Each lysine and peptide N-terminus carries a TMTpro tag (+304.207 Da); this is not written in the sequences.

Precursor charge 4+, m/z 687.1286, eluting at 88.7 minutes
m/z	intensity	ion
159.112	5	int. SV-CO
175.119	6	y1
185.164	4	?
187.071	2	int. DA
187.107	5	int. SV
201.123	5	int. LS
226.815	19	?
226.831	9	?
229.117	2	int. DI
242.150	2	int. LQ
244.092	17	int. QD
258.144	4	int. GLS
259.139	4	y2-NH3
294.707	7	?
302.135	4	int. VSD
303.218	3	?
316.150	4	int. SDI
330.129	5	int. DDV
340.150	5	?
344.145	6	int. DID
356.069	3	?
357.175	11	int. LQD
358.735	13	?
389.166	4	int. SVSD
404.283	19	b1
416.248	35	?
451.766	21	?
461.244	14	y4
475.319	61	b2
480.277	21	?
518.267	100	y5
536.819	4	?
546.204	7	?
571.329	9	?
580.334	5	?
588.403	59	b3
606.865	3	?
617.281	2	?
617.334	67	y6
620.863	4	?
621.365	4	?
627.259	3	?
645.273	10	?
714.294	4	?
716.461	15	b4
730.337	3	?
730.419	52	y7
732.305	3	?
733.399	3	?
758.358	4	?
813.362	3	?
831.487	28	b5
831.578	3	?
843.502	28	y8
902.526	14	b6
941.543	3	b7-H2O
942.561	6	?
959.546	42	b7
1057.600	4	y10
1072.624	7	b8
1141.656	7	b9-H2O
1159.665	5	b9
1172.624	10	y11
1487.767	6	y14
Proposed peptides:
  VALQDAGLSVSDIDDVILVGGQTR (0.99)
Mods: only the fixed ones | Calculated mass: 2744.4881 Da | Precursor mass error: -1.0 ppm | Share of listed intensity explained: 74% | Cleavages seen: 18 of 23 | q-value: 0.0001 | Measured neutral mass: 2744.485 Da

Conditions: Digestion was done with trypsin. Measured on Orbitrap Fusion Lumos.